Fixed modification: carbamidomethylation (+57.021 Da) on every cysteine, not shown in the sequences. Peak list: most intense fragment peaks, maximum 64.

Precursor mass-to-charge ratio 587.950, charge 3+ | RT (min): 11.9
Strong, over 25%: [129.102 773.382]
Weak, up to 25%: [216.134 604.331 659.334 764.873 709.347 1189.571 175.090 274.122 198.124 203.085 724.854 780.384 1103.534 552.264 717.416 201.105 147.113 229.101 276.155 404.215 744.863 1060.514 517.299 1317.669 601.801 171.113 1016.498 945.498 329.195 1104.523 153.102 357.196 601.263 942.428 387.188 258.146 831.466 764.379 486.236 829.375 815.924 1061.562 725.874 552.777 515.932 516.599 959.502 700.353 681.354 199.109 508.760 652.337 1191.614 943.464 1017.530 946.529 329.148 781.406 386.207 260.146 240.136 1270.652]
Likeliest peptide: MAAAGGTVSGPSSACKPGR
Confidence: probable, 90%
Modifications: only the fixed ones; Formula: C70H120N24O25S2; Explained intensity: 15%; Bonds covered: 8 of 18; From protein: E3 ubiquitin-protein ligase HECTD1 (Hectd1, Q69ZR2); Protein positions: 240-258; Measured neutral mass: 1760.828 Da; Stretches of unproven order: M1-A2, G10-K16, P17-R19
Ion assignments: y15++ 709.347, a2+ 175.090, b3+ 274.122, b2+ 203.085, y17++ 780.384, y11+ 1103.534, y11++ 552.264, y16++ 744.863, y12++ 601.801, y10+ 1016.498, y3+ 329.195, y15-H2O++ 700.353, y10++ 508.760, y13++ 652.337

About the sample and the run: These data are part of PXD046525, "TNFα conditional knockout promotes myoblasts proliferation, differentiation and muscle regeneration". Sampled organism(s): Mus musculus. Recorded for this sample: material: primary myoblasts; genotype: floxed control (Tnf flox); time: 2 days differentiation; extract: cytoplasmic protein fraction. Digest: trypsin. Tandem mass spectra were obtained on Orbitrap Exploris 480 by means of HCD fragmentation.